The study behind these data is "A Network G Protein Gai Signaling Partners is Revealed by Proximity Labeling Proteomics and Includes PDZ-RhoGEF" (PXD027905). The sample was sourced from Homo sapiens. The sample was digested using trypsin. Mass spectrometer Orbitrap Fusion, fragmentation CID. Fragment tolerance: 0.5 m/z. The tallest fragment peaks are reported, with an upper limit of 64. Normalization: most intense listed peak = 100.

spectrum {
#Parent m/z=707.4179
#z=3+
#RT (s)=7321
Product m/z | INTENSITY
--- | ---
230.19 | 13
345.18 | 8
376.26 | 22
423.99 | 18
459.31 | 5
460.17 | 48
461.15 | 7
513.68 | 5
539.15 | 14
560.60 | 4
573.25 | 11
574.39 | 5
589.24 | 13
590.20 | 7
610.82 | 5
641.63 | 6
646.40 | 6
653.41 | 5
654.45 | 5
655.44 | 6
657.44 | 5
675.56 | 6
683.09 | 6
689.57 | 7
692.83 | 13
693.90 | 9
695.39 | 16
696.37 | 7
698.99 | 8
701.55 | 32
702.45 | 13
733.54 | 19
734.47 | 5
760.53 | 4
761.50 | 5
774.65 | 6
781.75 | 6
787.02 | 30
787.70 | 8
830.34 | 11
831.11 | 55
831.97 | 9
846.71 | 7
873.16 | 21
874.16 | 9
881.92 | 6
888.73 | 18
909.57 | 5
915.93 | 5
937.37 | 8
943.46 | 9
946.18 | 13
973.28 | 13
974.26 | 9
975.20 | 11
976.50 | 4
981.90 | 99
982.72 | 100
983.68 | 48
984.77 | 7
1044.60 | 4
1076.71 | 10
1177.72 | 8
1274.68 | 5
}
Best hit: (+229.16)-DDLEQLTTEIK(+229.16)K(+229.16)
How sure: firm, 99%
Monoisotopic mass: 2119.2345 Da | Error: -1.2 ppm | Bonds covered: 9 of 11 | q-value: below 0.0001 | Taxon: Homo sapiens
Ions assigned:
* 376.26 = y(1)
* 733.54 = y(2)
* 846.71 = y(3)
* 423.99 = y(3)(2+)
* 1076.71 = y(5)
* 539.15 = y(5)(2+)
* 1177.72 = y(6)
* 589.24 = y(6)(2+)
* 646.40 = y(7)(2+)
* 774.65 = y(9)(2+)
* 831.11 = y(10)(2+)
* 888.73 = y(11)(2+)
* 345.18 = b(1)
* 460.17 = b(2)
* 573.25 = b(3)
* 830.34 = b(5)
* 943.46 = b(6)
* 1044.60 = b(7)
* 1274.68 = b(9)
* 873.16 = b(11)(2+)
* 701.55 = precursor-H2O(3+)
* 461.15 = b(2) isotope
* 574.39 = b(3) isotope
* 734.47 = y(2) isotope